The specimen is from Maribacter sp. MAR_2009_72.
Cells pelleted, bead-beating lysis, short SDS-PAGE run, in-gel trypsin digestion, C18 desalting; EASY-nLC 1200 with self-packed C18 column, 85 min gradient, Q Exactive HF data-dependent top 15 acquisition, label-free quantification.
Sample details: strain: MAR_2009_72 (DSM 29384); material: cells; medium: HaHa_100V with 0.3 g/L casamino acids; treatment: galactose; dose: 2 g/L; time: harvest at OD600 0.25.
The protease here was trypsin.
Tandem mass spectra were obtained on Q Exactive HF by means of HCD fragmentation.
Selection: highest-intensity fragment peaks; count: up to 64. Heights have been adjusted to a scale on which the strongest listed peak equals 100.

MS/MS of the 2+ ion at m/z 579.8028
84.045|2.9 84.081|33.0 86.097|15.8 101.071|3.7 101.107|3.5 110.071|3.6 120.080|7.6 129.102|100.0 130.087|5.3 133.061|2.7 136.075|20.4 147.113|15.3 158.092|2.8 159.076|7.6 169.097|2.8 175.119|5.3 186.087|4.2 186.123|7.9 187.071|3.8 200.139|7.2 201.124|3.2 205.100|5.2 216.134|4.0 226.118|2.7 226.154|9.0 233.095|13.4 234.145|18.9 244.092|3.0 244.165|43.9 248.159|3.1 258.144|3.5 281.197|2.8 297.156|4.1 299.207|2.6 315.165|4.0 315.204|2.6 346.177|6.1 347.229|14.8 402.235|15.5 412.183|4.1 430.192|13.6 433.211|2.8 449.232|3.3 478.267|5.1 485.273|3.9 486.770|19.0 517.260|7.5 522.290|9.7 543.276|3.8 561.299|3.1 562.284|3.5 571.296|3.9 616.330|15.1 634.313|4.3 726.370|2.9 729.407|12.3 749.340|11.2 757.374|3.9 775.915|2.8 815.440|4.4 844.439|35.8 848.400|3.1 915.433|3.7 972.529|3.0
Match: DAKDIVDSAPK
Probability: 99%
Modified residues: none | Formula: C49H83N13O19 | Calculated mass: 1157.5928 Da | Error: -1.5 ppm | Explained intensity: 68% | Bonds covered: 10 of 10 | Precursor neutral mass: 1157.591 Da | Stretches of unproven order: none
Explained peaks: immonium K-NH3 = 84.08 | immonium L/I = 86.10 | immonium K = 101.11 | y1-H2O = 129.10 | y1-NH3 = 130.09 | y1 = 147.11 | a2 = 159.08 | int(AP) = 169.10 | b2 = 187.07 | int(AK) = 200.14 | y2-H2O = 226.15 | y2 = 244.17 | b3-H2O = 297.16 | b3 = 315.17 | y3 = 315.20 | y4 = 402.24 | b4-H2O = 412.18 | b4 = 430.19 | y9++ = 486.77 | y5 = 517.26 | y10++ = 522.29 | b5 = 543.28 | precursor-NH3++ = 571.30 | y6 = 616.33 | y7 = 729.41 | b7 = 757.37 | y8 = 844.44 | b9 = 915.43 | y9 = 972.53